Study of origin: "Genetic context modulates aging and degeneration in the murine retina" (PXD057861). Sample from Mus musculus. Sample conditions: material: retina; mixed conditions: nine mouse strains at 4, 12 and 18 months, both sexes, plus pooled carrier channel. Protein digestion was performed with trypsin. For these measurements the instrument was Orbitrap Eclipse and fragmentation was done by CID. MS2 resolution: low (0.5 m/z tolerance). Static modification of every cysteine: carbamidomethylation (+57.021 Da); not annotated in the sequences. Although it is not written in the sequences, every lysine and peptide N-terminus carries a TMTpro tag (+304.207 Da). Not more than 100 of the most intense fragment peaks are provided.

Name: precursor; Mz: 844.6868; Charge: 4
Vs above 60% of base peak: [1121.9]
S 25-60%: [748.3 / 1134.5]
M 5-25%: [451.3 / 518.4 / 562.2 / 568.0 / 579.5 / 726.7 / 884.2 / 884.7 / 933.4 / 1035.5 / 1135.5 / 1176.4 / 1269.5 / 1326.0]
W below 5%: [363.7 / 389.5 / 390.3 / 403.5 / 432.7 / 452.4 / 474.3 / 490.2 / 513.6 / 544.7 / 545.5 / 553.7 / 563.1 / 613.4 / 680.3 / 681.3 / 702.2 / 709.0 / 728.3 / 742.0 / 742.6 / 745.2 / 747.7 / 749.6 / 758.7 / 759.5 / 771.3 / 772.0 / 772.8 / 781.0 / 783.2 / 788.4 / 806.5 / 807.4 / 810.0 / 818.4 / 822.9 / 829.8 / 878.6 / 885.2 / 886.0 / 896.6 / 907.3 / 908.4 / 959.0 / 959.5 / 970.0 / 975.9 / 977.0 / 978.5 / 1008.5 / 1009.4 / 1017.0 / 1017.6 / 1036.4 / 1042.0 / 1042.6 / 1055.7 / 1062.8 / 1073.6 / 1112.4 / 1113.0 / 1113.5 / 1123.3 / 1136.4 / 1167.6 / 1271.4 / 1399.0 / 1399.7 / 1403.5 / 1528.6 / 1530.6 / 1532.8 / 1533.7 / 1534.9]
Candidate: EQPFGDGVPLDGDDPEHIQWIFQK
Assignment confidence: 99%
PTMs: only the fixed ones
Formula: C142[13C]14H229N33[15N]4O46
Calculated mass: 3374.7069 Da
Precursor mass error: +3.3 ppm
What each peak is: 451.3 [y1], 579.5 [y2], 726.7 [y3], 959.0 [y13^2], 1121.9 [y16^2], 748.3 [y16^3], 562.2 [b2], 806.5 [b4], 1035.5 [b7], 518.4 [b7^2], 1134.5 [b8], 568.0 [b8^2], 1176.4 [b19^2], 1269.5 [b20^2], 1326.0 [b21^2], 452.4 [y1 M+1], 563.1 [b2 M+1], 807.4 [b4 M+1], 1036.4 [b7 M+1], 1135.5 [b8 M+1]